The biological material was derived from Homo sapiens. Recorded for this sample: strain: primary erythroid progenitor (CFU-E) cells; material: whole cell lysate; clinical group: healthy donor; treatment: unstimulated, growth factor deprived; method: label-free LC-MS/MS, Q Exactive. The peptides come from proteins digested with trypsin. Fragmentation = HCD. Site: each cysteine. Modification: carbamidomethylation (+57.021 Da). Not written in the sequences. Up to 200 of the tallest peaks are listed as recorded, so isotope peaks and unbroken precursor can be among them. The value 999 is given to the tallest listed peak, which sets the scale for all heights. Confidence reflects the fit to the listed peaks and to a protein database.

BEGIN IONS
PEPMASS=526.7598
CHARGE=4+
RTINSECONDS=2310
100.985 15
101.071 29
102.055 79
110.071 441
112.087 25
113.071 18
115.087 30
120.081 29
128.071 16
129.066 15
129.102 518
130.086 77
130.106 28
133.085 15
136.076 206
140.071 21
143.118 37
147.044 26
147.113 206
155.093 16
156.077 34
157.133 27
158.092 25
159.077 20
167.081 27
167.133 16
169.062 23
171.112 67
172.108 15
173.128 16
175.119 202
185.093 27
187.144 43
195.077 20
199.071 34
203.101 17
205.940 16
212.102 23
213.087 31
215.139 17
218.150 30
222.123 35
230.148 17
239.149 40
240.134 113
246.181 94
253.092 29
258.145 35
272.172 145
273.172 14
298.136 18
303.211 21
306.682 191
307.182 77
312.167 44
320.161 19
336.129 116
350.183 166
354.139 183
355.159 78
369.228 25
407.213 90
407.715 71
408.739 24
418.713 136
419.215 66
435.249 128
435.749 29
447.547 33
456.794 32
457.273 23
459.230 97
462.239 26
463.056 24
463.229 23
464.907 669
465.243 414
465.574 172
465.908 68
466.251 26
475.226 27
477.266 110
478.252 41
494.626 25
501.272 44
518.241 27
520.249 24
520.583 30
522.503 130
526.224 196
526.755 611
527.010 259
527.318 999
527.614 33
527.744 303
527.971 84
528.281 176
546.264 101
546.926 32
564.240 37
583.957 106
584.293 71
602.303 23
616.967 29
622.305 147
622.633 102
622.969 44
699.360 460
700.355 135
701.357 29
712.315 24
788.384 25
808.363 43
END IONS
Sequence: [-17.0265]-QKDLEDHRDDKESRPPR 0.99
Calculated monoisotopic mass: 2103.0093 Da | Error: +0.4 ppm | Protein match: Histone-lysine N-methyltransferase EZH2 (EZH2, Q15910) | Residues: 200-216 | Protein's organism: Homo sapiens | Precursor neutral mass: 2103.010 Da | Order taken from the database: Q1-K2, E5-D6, H7-D10, K11-E12, S13-R14
Fragment matches:
* 101.07 = imm(Q)
* 102.06 = imm(E)
* 110.07 = imm(H)
* 112.09 = imm(R-17)
* 158.09 = y1-17
* 175.12 = y1
* 222.12 = b2-18
* 240.13 = b2
* 272.17 = y2
* 273.17 = y2 isotope
* 306.68 = y5^2
* 307.18 = y5^2 isotope
* 355.16 = b3
* 369.23 = y3
* 435.25 = y7^2
* 435.75 = y7^2 isotope
* 464.91 = y11^3
* 465.24 = y11^3 isotope
* 465.57 = y11^3 2nd isotope
* 465.91 = y11^3 3rd isotope
* 522.50 = parent-17^4
* 526.76 = parent^4
* 527.01 = parent^4 isotope
* 546.26 = y13^3
* 583.96 = y14^3
* 584.29 = y14^3 isotope
* 622.31 = y15^3
* 712.32 = b6